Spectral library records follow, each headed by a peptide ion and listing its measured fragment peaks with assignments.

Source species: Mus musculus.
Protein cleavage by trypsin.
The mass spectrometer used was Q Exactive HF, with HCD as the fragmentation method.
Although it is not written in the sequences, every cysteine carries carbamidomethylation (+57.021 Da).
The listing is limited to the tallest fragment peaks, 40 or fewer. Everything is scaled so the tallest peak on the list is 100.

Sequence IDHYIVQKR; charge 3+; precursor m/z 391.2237
84.045 | 14 (Q-NH3 immonium) / 84.081 | 14 (K-NH3 immonium) / 86.097 | 100 (L/I immonium)
101.071 | 5 (Q immonium) / 110.072 | 30 (H immonium) / 129.102 | 27
136.076 | 13 (Y immonium) / 149.023 | 43 / 167.034 | 7
175.119 | 29 (y1) / 201.123 | 8 (a2) / 225.098 | 9 (internal-DH-CO)
235.084 | 6 / 236.066 | 6 / 240.134 | 6
249.159 | 6 / 253.093 | 44 (internal-DH) / 273.135 | 7 (internal-HY-CO)
301.130 | 11 (internal-HY) / 303.213 | 15 (y2) / 307.668 | 13
315.188 | 12 (y7^3+) / 353.529 | 7 (y8^3+) / 366.177 | 10 (b3)
386.223 | 6 / 414.255 | 9 / 416.157 | 21 (internal-DHY)
431.272 | 38 (y3) / 472.277 | 29 (y7^2+) / 475.324 | 11
501.249 | 8 / 520.785 | 8 (y8-H2O^2+) / 529.241 | 18 (b4)
529.789 | 21 (y8^2+) / 530.353 | 25 / 531.340 | 7
571.319 | 6 / 642.324 | 10 (b5) / 643.425 | 35 (y5)
806.488 | 47 (y6)
Estimated probability: 0.99

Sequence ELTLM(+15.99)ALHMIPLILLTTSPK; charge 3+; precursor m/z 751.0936
175.119 | 22 / 183.149 | 27 (internal-IP-CO) / 197.128 | 21
199.180 | 22 / 211.143 | 30 (internal-IP) / 215.139 | 58 (a2)
216.098 | 22 / 228.135 | 22 / 243.134 | 17 (b2)
244.165 | 27 (y2) / 312.179 | 15 / 313.224 | 21
322.188 | 14 (internal-ALH) / 324.229 | 22 (internal-IPL) / 331.197 | 18 (y3)
454.241 | 24 (b8-H2O^2+) / 533.295 | 27 (y5) / 646.381 | 31 (y6)
657.323 | 13 (b6-H2O) / 717.856 | 13 / 722.419 | 14
759.465 | 40 (y7) / 768.380 | 19 / 790.422 | 15
872.546 | 41 (y8) / 891.476 | 18 / 907.467 | 29 (b8-H2O)
925.468 | 15 (b8) / 985.630 | 14 (y9) / 992.526 | 29 (b9-CH4SO)
1005.072 | 18 (y18^2+) / 1038.504 | 26 (b9-H2O) / 1056.516 | 22 (b9)
1063.564 | 38 / 1073.578 | 14 / 1082.687 | 100 (y10)
1151.585 | 23 (b10-H2O) / 1162.633 | 49 / 1169.609 | 29 (b10)
1332.711 | 14
Estimated probability: 0.85

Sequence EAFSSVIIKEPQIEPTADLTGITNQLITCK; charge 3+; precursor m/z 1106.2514
262.085 | 10 (internal-TC) / 307.144 | 27 (y2) / 385.171 | 42 (internal-PTAD)
408.191 | 100 (y3) / 468.246 | 15 (internal-EPQI) / 498.255 | 11 (internal-PTADL)
521.275 | 36 (y4) / 585.268 | 14 / 596.342 | 18
599.301 | 11 (internal-PTADLT) / 603.277 | 27 (b6-H2O) / 621.289 | 17 (b6)
634.365 | 13 (y5) / 716.365 | 17 (b7-H2O) / 725.382 | 30
734.373 | 30 (b7) / 829.446 | 13 (b8-H2O) / 838.466 | 21
847.457 | 13 (b8) / 873.453 | 16 (y16^2+) / 876.461 | 30 (y7)
951.554 | 17 / 977.509 | 84 (y8) / 1086.578 | 16 (b10-H2O)
1090.594 | 24 (y9) / 1104.595 | 50 (b10) / 1147.616 | 91 (y10)
1222.636 | 14 / 1248.661 | 72 (y11) / 1329.698 | 14 (b12)
1335.697 | 11 / 1361.745 | 27 (y12) / 1442.780 | 17 (b13)
1476.777 | 31 (y13) / 1547.828 | 12 / 1548.799 | 11
1554.807 | 11 (b14-NH3) / 1571.828 | 43 (b14) / 1727.884 | 10
1745.908 | 48 (y16)
Estimated probability: 0.99